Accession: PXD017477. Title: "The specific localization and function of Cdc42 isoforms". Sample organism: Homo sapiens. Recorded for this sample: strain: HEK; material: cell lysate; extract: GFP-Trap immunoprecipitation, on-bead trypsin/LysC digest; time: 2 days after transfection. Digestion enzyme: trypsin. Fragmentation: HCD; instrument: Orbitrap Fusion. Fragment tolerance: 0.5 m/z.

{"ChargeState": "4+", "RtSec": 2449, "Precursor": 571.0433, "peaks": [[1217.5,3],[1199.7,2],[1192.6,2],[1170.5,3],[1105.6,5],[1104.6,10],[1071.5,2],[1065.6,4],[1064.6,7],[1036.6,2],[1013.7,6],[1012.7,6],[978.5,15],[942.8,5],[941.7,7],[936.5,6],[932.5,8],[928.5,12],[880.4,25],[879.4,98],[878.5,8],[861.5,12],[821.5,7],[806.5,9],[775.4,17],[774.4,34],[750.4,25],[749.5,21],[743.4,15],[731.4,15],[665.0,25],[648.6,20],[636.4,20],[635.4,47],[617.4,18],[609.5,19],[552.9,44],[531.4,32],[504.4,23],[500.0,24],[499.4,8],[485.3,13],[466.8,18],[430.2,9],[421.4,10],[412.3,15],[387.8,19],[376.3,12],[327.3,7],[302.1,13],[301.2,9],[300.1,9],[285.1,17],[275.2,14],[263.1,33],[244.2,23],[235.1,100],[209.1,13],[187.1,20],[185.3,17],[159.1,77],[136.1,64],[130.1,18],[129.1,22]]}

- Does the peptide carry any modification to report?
  No, nothing to report.

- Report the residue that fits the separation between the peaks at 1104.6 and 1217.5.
  The peaks are 112.9 apart, matching leucine or isoleucine (L/I) with residue mass 113.1.

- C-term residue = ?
  That is lysine (K).

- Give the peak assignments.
  y2 (275.2), y3 (412.3), y6 (774.4), y6 2+ (387.8), y8 (932.5), y8 2+ (466.8), y10 (1104.6), y10 2+ (552.9), y11 (1217.5), b4 (421.4), b6 (635.4), b7 (821.5), b8 (936.5), b9 (1064.6), y1-H2O (129.1), y4-H2O (531.4), y17-H2O 2+ (978.5), b5-H2O (504.4), b6-H2O (617.4), a2 (209.1), a9 (1036.6), imm(W) (159.1), b6 isotope (636.4), y6 isotope (775.4), b9 isotope (1065.6), y10 isotope (1105.6)

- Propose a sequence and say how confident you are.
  {"HVALTLWDQLGDGTPQHHQK": "very strong"}

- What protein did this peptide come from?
  Protein DOP1A (DOP1A, Q5JWR5), residues 873 to 892.

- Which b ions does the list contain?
  b4, b6, b7, b8 and b9.

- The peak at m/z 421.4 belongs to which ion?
  What appears at m/z 421.4 is b4, namely the first 4 residues (HVAL), charge 1+.

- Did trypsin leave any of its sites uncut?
  None were missed.